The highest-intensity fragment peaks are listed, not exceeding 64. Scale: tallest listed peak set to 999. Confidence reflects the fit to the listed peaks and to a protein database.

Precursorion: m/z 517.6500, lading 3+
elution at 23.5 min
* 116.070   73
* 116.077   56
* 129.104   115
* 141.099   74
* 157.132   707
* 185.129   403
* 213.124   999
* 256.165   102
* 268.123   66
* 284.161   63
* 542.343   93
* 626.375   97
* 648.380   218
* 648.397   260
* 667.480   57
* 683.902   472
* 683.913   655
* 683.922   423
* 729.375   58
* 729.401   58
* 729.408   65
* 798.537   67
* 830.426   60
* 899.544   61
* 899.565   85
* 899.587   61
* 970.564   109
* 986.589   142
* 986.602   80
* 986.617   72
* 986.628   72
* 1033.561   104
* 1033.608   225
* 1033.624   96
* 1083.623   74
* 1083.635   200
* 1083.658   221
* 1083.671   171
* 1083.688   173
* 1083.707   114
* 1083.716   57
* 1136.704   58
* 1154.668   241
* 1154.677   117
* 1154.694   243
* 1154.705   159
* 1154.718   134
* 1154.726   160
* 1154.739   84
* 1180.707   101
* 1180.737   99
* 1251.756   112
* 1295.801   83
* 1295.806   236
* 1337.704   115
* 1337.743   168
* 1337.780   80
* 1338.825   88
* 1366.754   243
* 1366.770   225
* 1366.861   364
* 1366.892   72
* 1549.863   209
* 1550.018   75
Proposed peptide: ALAPSTMKIKIIAPP
Reliability: fairly confident
Mods: none
Molecular formula: C72H127N17O18S
Error: +1.0 ppm
Intensity explained: 35%
Bond coverage: 6 of 14
Observed mass: 1549.928 Da
Residues whose order the peaks leave open: A1-L2, P4-I11
Marked peaks: 116.070 y1, 157.132 a2, 185.129 b2, 213.124 y2, 256.165 b3, 284.161 y3, 648.397 y12²⁺, 683.913 y13²⁺, 1136.704 b11-H2O, 1154.694 b11, 1180.707 y11-H2O, 1295.801 y12, 1338.825 b13

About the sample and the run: Organism(s): Homo sapiens. Experimental condition: run type: fraction series; strain: IHW09052; material: HLA-homozygous B lymphoblastoid cells; medium: RPMI with 15% fetal bovine serum and sodium pyruvate; extract: HLA-DQ-bound peptides (SPVL3 antibody affinity eluate); fraction: RP-HPLC fraction 22. Digestion enzyme: none used. The peptides were measured on TripleTOF 5600.